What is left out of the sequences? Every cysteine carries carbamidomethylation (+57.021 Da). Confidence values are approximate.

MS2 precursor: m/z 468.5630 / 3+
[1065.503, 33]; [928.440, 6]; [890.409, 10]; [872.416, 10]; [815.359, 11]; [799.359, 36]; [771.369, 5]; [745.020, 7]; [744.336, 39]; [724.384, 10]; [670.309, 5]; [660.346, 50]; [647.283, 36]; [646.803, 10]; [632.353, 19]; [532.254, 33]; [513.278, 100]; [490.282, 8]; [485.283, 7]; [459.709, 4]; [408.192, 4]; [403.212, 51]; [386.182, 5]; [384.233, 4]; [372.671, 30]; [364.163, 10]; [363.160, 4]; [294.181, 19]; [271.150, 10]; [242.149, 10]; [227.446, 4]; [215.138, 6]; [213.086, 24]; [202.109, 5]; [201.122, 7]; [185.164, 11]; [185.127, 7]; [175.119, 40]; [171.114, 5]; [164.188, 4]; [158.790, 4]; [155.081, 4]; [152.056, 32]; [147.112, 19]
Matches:
1. NRIEFPDEPMR (high)
Chemical formula: C60H94N18O19S
Theoretical neutral mass: 1402.6663 Da
Intensity explained: 60%
Cleavages seen: 8 of 10
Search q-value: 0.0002
Protein: G patch domain-containing protein 1 homolog (gpch-1, Q21827)
Residues: 409-419
Species: Caenorhabditis elegans
Peak labels:
  175.119 y1
  202.109 y3++
  213.086 PD internal
  271.150 b2
  372.671 y6++
  384.233 b3
  386.182 y3-NH3
  403.212 y3
  485.283 a4
  513.278 b4
  532.254 y4
  632.353 a5
  647.283 y5
  660.346 b5
  744.336 y6

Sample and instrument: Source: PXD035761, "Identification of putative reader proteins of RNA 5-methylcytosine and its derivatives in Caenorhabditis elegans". Species: Caenorhabditis elegans. Recorded for this sample: material: whole worm lysate, RNA bait pulldown; time: gravid adult; medium: NGM plates with E. coli HB101. Digestion of the proteins employed trypsin. What were the spectra measured on? Q Exactive. The peak lists were processed by MaxQuant, which moves fragments of known charge to their 1+ m/z.